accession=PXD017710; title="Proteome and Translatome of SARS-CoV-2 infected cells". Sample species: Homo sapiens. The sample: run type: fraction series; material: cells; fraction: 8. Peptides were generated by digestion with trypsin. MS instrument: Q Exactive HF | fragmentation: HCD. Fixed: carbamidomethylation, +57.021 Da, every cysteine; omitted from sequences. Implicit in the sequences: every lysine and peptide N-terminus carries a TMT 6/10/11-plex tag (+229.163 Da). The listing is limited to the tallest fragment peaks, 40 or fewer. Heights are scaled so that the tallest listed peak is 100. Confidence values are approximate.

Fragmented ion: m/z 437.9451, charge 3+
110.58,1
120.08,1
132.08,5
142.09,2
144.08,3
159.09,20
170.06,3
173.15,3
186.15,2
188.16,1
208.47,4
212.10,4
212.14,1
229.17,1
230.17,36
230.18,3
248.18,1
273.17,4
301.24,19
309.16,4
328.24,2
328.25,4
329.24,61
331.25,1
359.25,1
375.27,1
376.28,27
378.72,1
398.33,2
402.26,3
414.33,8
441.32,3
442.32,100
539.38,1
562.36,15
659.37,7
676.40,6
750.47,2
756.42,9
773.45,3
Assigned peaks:
- y(1), 376.28
- y(2), 562.36
- y(3), 676.40
- y(4), 773.45
- b(1), 329.24
- b(2), 442.32
- b(3), 539.38
- b(5), 750.47
- y(1)-17, 359.25
- y(2)-17^2, 273.17
- y(3)-17, 659.37
- y(4)-17, 756.42
- y(4)-17^2, 378.72
- a(1), 301.24
- a(2), 414.33
- PN internal, 212.10
- PPN internal, 309.16
- immonium W, 159.09
- whole tag, 230.17
Top hit: VLPPNWK [99%]
Precursor error: +1.4 ppm
Matched intensity: 87%
Cleavages seen: 6 of 6
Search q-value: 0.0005
Measured neutral mass: 1310.813 Da
Residues whose order the peaks leave open: none